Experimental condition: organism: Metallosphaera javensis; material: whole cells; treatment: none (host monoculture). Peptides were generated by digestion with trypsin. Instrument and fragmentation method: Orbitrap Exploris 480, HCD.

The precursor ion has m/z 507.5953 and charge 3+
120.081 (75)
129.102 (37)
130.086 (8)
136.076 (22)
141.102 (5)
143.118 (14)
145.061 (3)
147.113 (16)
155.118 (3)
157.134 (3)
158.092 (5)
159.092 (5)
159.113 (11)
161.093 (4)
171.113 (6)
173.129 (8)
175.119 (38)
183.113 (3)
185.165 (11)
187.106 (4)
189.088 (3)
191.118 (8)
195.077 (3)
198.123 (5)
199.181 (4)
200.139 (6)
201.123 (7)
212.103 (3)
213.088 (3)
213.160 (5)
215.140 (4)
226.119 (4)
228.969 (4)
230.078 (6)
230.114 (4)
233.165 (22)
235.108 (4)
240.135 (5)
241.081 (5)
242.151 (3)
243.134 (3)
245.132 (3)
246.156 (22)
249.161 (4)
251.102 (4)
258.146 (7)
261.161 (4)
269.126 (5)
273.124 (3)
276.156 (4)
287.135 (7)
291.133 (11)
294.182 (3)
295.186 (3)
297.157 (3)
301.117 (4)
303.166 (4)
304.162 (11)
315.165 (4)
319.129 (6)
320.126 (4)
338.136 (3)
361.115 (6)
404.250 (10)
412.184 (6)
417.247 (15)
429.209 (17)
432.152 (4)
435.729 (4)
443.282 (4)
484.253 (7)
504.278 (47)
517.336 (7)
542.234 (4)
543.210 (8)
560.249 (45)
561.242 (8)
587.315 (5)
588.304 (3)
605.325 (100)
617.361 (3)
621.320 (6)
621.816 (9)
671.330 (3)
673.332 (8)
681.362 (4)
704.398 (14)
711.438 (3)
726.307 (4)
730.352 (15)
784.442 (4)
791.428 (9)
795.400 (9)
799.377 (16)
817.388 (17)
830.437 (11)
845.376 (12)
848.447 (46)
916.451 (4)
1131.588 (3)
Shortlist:
#1 KADNMIGSVTSIER (confident)
Calculated monoisotopic mass: 1519.7664 Da
Precursor mass error: -1.6 ppm
Intensity explained: 56%
Bonds covered: 12 of 13
Precursor neutral mass: 1519.764 Da
Assignments: [(143.118, "internal-IG-CO"), (145.061, "internal-GS"), (158.092, "y1-NH3"), (159.113, "internal-SV-CO"), (161.093, "internal-TS-CO"), (171.113, "internal-IG"), (173.129, "internal-VT-CO"), (175.119, "y1"), (183.113, "b2-NH3"), (187.106, "internal-SV"), (189.088, "internal-TS"), (200.139, "b2"), (201.123, "internal-VT"), (215.140, "internal-IE-CO"), (230.078, "internal-DN"), (240.135, "internal-IGS-H2O"), (243.134, "internal-IE"), (245.132, "internal-MI"), (258.146, "internal-IGS"), (287.135, "y2-NH3"), (297.157, "b3-H2O"), (301.117, "internal-ADN"), (303.166, "y5^2"), (304.162, "y2"), (315.165, "b3"), (361.115, "internal-DNM"), (412.184, "b4-NH3"), (417.247, "y3"), (429.209, "b4"), (432.152, "internal-ADNM"), (504.278, "y4"), (542.234, "b5-H2O"), (560.249, "b5"), (587.315, "y5-H2O"), (588.304, "y5-NH3"), (605.325, "y5"), (673.332, "b6"), (704.398, "y6"), (730.352, "b7"), (791.428, "y7"), (799.377, "b8-H2O"), (817.388, "b8"), (830.437, "y8-H2O"), (848.447, "y8"), (916.451, "b9")]